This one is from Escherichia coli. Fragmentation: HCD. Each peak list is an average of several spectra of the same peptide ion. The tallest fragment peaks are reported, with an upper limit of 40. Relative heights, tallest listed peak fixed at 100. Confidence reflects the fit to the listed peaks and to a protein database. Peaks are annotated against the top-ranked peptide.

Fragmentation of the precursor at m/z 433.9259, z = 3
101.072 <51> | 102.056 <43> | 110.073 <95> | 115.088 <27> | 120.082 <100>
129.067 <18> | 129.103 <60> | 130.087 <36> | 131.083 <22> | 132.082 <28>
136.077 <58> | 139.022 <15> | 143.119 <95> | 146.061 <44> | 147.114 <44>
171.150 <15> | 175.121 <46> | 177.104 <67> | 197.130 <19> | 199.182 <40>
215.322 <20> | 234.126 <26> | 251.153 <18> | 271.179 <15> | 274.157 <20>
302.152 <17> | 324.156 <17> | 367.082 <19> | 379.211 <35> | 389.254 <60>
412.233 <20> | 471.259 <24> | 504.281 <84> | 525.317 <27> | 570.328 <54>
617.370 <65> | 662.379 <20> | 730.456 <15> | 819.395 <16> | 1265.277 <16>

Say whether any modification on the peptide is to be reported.
Modifications to report: none.

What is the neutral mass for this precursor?
Applying (m/z − 1.00728) × 3 yields 1298.756 Da.

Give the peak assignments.
y1 (175.121), y3 (389.254), y4 (504.281), y5 (617.370), y6 (730.456), b3 (271.179), b5 (471.259), b6 (570.328), immonium E (102.056)

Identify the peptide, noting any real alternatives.
1) KAAEAVIIDTIR (99%)

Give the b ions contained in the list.
b3, b5 and b6.